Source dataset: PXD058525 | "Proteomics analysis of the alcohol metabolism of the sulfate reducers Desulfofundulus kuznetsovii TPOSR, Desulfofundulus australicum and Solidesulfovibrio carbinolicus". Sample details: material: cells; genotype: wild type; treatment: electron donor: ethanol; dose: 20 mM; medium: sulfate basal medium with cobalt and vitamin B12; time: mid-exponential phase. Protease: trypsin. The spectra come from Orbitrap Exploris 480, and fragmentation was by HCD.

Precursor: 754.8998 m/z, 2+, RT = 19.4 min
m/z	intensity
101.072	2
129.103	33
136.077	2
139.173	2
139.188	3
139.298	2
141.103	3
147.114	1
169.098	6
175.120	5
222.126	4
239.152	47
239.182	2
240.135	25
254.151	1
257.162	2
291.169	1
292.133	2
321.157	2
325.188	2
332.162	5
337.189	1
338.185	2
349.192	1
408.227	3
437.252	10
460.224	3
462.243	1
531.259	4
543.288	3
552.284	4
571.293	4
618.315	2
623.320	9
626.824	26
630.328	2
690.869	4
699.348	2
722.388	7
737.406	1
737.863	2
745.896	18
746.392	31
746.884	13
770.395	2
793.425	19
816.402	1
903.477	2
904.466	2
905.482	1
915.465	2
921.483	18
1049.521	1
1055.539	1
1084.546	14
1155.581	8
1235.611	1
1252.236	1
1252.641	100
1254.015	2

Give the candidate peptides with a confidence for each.
1. QKPAYQAVADVYR (prob. 99%)

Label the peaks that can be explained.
{"y1 +R": 175.120, "y2 +Y": 338.185, "y3 +V": 437.252, "y4 +D": 552.284, "y5 +A": 623.320, "y6 +V": 722.388, "y7 +A": 793.425, "y8 +Q": 921.483, "y9 +Y": 1084.546, "y10 +A": 1155.581, "y11 +P": 1252.641, "y11 2+": 626.824, "y12 2+ +K": 690.869, "b2 +QK": 257.162, "y2-NH3": 321.157, "y8-H2O": 903.477, "y8-NH3": 904.466, "y11-NH3": 1235.611, "y11-NH3 2+": 618.315, "b2-H2O": 239.152, "b2-NH3": 240.135, "b3-NH3": 337.189, "b4-NH3": 408.227, "b5-NH3": 571.293, "b6-NH3": 699.348, "b7-NH3": 770.395, "a1": 101.072, "prec-H2O 2+": 745.896, "prec-NH3 2+": 746.392, "int(PA-CO)": 141.103, "int(PA)": 169.098, "int(YQ)": 292.133, "int(PAY)": 332.162, "int(PAYQ)": 460.224, "int(PAYQA)": 531.259, "int(PAYQAV)": 630.328, "imm(Y)": 136.077}

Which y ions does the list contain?
y1, y2, y3, y4, y5, y6, y7, y8, y9, y10, y11 and y12.

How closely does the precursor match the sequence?
The deviation from the calculated m/z of 754.8964 is +4.5 ppm.

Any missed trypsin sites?
It has none.